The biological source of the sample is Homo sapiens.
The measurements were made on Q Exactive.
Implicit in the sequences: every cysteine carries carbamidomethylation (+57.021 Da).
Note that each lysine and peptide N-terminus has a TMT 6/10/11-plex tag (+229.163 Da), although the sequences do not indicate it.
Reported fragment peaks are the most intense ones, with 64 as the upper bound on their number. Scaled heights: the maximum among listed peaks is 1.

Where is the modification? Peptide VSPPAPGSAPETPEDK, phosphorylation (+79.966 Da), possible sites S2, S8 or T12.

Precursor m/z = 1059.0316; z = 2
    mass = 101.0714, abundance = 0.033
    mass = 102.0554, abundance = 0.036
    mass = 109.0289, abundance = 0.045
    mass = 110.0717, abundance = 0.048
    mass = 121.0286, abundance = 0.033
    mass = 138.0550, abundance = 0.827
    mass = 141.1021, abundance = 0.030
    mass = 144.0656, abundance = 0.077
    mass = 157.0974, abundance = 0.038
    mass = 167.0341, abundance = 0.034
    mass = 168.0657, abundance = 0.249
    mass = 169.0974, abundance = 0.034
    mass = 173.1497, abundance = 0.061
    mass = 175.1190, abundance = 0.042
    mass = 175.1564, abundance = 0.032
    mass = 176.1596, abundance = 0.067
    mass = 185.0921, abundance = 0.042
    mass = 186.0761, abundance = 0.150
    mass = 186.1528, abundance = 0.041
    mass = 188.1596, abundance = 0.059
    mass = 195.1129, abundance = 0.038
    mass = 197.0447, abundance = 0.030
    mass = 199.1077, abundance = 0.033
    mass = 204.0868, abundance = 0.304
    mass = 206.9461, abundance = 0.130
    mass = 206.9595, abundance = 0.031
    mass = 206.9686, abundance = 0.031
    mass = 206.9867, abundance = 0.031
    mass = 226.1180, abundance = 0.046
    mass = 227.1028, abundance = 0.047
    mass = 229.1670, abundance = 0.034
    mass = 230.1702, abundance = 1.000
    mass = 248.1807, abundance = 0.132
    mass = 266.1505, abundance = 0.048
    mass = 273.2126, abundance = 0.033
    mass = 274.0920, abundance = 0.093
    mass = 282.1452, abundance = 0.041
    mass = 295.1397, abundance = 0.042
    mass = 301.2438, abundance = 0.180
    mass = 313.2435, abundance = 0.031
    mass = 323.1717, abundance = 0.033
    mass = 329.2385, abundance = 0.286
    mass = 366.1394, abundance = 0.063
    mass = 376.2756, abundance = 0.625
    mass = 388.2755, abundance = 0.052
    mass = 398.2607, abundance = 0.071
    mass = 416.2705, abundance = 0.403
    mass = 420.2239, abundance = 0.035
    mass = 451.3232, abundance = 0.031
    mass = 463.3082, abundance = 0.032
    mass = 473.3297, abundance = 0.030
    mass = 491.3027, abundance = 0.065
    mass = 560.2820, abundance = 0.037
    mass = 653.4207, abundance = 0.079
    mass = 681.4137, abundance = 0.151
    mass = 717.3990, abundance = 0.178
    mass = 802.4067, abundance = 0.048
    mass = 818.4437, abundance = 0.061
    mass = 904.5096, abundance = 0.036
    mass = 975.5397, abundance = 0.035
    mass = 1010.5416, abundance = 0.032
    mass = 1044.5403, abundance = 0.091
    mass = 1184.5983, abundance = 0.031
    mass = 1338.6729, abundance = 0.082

Ion(s) y5 at 818.4437 and y7 at 1044.5403: match for S8, no match for T12. S8 accounts for b2 at 416.2705 and b5 at 681.4137, which S2 cannot do. Localized to S8: VSPPAPGS[Phospho]APETPEDK.

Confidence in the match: almost certain, 99%
Ions assigned: 102.0554 E immonium, 226.1180 internal APG, 230.1702 cleaved tag, 266.1505 internal PPA, 282.1452 internal SPP, 301.2438 a1, 323.1717 internal PAPG, 329.2385 b1, 376.2756 y1, 388.2755 a2, 398.2607 b2-18, 416.2705 b2, 420.2239 internal PPAPG, 491.3027 y2, 653.4207 a5, 681.4137 b5, 717.3990 y4, 802.4067 y14-98(2+), 818.4437 y5, 904.5096 b8-98, 975.5397 b9-98, 1044.5403 y7, 1184.5983 y9-98, 1338.6729 y11-98